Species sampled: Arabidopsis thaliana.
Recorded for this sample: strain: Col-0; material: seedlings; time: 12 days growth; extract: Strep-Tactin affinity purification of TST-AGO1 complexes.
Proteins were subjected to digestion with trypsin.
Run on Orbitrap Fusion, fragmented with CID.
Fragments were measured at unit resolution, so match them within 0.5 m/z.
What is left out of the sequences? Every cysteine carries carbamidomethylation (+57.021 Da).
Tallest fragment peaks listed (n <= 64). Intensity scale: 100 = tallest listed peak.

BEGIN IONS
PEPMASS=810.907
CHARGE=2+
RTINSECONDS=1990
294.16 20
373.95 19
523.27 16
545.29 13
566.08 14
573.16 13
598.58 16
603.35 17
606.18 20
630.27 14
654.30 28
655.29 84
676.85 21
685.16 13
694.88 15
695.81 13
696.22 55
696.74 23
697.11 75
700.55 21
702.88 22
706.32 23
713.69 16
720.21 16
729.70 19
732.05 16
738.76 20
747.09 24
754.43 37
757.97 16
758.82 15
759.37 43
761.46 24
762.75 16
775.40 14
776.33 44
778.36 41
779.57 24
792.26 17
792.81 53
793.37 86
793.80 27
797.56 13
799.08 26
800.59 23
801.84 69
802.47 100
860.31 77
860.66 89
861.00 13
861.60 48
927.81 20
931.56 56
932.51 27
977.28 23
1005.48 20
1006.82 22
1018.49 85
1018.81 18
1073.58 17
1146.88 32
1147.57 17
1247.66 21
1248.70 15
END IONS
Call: YPLTQSAPSTQNSAR
Reliability: fairly confident, 90%
Alternatives: n/a
Modifications: none
Formula: C68H109N21O25
Theoretical neutral mass: 1619.7903 Da
Protein's organism: Arabidopsis thaliana
Order taken from the database: P2-L3, P8-R15
Peak assignments: 603.35 (b5), 729.70 (y14++), 761.46 (b7), 801.84 (p-H2O++), 860.66 (y8), 931.56 (y9), 932.51 (y9 isotope), 1018.49 (y10), 1146.88 (y11), 1247.66 (y12), 1248.70 (y12 isotope)